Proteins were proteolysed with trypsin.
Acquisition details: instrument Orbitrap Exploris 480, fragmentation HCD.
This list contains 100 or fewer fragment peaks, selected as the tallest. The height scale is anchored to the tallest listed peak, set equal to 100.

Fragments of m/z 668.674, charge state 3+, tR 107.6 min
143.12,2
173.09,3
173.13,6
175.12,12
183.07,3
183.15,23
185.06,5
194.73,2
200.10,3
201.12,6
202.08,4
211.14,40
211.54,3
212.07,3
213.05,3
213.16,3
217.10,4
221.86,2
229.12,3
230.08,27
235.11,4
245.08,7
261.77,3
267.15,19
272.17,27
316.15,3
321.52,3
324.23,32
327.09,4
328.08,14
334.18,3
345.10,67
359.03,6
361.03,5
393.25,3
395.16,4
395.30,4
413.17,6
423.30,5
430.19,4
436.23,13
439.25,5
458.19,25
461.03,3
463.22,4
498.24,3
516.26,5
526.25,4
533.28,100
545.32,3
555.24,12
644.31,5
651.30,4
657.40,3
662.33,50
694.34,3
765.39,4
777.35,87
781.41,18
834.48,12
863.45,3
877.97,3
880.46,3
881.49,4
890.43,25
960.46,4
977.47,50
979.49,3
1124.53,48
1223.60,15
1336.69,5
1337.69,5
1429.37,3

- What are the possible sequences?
  DNDLPIIVFSLDEPGGFR (high)

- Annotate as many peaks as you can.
  533.28 is y5+, 777.35 is y7+, 345.10 is b3+, 977.47 is y9+, 662.33 is y6+, 1124.53 is y10+, 211.14 is internal LP, 324.23 is internal LPI, 230.08 is b2+, 458.19 is b4+, 890.43 is y8+, 183.15 is internal LP-CO, 267.15 is y5++, 781.41 is b7+, 1223.60 is y11+, 328.08 is b3-NH3+, 436.23 is y4+, 175.12 is y1+, 555.24 is b5+, 245.08 is internal DE, 173.13 is internal SL-CO, 201.12 is internal SL, 423.30 is internal PIIV, 439.25 is internal DLPI, 1337.69 is y12+ 13C, 1336.69 is y12+, 644.31 is y6-H2O+, 516.26 is y5-NH3+, 430.19 is a4+, 651.30 is b6-NH3+, 327.09 is b3-H2O+, 202.08 is a2+, 235.11 is internal FS, 463.22 is internal FSLD, 217.10 is internal FS-H2O, 212.07 is b2-H2O+, 863.45 is b8-NH3+, 880.46 is b8+, 657.40 is internal PIIVFS, 213.16 is internal IV, 334.18 is internal VFS, 229.12 is internal DL, 213.05 is b2-NH3+

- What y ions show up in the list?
  y1, y4, y5, y6, y7, y8, y9, y10, y11 and y12.

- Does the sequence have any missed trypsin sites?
  It has none.